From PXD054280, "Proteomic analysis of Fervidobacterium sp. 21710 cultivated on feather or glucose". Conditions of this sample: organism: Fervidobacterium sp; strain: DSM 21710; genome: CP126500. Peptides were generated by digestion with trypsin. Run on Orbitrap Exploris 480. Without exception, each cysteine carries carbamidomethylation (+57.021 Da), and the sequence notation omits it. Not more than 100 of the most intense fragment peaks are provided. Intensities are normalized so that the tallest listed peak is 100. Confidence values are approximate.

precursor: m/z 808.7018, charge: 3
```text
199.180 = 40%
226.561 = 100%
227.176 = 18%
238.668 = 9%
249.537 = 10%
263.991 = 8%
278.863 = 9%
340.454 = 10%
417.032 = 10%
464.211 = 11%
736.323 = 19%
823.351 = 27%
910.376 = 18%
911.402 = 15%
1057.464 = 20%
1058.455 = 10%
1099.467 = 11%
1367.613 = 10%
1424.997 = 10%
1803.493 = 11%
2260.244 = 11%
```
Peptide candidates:
1. LLEGEDAHLSSSQFSSGSQSSRD, 0.90
Modified residues: none; Chemical formula: C98H154N30O42; Theoretical neutral mass: 2423.0837 Da; Precursor error: -0.0 ppm; Backbone bonds with an ion: 6 of 22; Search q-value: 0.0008; Peptide ends: one end was not made by the enzyme; Order not fixed by the main ion series: E3-Q13, G17-Q19, S20-D23
Peak assignments:
mz,ion
199.180,a2
227.176,b2
464.211,y4
736.323,y7
823.351,y8
910.376,y9
1057.464,y10
1099.467,y21(2+)